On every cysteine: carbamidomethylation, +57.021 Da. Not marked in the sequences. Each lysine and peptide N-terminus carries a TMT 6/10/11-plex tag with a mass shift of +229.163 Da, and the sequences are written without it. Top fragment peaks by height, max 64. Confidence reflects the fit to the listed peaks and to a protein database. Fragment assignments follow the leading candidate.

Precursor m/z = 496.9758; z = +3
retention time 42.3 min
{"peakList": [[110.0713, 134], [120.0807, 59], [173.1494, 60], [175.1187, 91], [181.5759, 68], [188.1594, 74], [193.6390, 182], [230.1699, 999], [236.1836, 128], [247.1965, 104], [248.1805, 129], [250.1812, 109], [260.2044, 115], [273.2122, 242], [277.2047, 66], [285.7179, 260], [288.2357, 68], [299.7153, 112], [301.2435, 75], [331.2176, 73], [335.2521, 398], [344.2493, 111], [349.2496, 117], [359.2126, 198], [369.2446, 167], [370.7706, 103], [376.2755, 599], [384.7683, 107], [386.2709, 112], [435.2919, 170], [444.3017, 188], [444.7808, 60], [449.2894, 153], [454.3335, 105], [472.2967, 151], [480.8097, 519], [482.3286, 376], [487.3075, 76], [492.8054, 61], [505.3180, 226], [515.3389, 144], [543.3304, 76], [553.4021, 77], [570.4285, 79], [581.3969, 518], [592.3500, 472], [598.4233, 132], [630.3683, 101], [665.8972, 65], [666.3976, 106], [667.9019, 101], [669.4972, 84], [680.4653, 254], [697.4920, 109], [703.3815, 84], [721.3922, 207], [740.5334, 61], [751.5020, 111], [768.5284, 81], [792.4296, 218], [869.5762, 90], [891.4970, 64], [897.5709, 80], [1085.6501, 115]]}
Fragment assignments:
193.6390	b1^2
230.1699	cleaved tag
250.1812	b2^2
299.7153	b3^2
349.2496	b4^2
376.2755	y1
384.7683	b5^2
386.2709	b1
449.2894	b6^2
482.3286	b2-NH3
487.3075	y2-H2O
492.8054	b7^2
505.3180	y2
570.4285	a3
581.3969	b3-NH3
592.3500	y3
598.4233	b3
669.4972	a4
680.4653	b4-NH3
697.4920	b4
703.3815	y4-H2O
721.3922	y4
740.5334	a5
751.5020	b5-NH3
768.5284	b5
792.4296	y5
869.5762	a6
891.4970	y6
897.5709	b6
Candidate: RLVVAESEK [almost certain, 99%]
Molecular formula: C60[13C]8H119N15[15N]2O19
Calculated monoisotopic mass: 1487.9077 Da
Precursor error: -1.4 ppm
Share of listed intensity explained: 56%
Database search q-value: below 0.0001
Protein: Nuclear mitotic apparatus protein 1 (Numa1, E9Q7G0)
Protein positions: 1249-1257
Taxon: Mus musculus
Neutral mass: 1487.906 Da
Order taken from the database: none

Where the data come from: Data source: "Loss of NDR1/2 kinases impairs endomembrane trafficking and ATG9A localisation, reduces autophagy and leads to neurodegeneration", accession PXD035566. The sample was obtained from Mus musculus. Experimental condition: strain: C57BL/6J background; material: hippocampus; time: postnatal day 20; extract: total proteome (phospho-enrichment flow-through), high-pH reversed-phase fraction; tmt mix: 5 control and 5 Ndr1/2 double knockout hippocampi; fraction: high-pH fraction 4. Proteins were digested with trypsin. The measurements used Orbitrap Eclipse as the mass spectrometer and HCD for fragmentation.